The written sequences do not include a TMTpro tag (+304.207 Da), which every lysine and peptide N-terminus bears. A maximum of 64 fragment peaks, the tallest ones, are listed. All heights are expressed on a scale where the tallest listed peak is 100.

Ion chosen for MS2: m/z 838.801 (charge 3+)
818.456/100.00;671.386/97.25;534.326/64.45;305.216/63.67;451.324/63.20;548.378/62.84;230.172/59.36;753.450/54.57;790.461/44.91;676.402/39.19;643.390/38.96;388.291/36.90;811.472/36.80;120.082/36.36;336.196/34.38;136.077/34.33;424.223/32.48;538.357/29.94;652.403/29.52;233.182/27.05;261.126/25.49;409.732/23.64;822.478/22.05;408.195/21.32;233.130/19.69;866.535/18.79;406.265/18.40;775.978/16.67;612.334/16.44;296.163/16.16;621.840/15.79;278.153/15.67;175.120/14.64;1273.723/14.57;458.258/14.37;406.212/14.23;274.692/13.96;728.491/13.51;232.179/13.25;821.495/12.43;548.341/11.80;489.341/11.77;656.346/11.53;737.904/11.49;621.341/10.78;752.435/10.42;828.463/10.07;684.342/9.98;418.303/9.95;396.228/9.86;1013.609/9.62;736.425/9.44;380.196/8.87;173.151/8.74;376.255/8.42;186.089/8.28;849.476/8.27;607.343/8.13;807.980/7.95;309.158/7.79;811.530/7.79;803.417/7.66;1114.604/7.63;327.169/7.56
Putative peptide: TQHFPPTQPYFITNSK, almost certain
Chemical formula: C105[13C]14H178N24[15N]4O31
Theoretical neutral mass: 2513.3564 Da
Matched intensity: 64%
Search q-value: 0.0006
Protein: Protein shisa-9 (Shisa9, Q9CZN4)
Organism: Mus musculus
Ion assignments:
  818.456 b4
  671.386 b3
  534.326 b2
  305.216 intact tag
  451.324 y1
  753.450 y4
  790.461 a4
  643.390 a3
  120.082 imm F
  336.196 b3²⁺
  136.077 imm Y
  424.223 internal PPTQ
  538.357 y2
  652.403 y3
  261.126 internal PY
  409.732 b4²⁺
  408.195 internal PYF
  233.130 internal PY-CO
  866.535 y5
  406.265 b1
  612.334 b8-H2O²⁺
  296.163 internal PPT
  621.840 b8²⁺ 13C
  278.153 internal PPT-H2O
  1273.723 y8
  458.258 b5²⁺
  621.341 b8²⁺
  684.342 internal PPTQPY
  1013.609 y6
  736.425 y4-NH3
  309.158 internal PTQ-H2O
  327.169 internal PTQ

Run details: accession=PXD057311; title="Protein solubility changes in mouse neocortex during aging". The specimen is from Mus musculus. The sample: run type: fraction series; material: neocortex; fraction: basic pH fraction 20. The protease used was trypsin. For these measurements the instrument was Orbitrap Exploris 480 and fragmentation was done by HCD.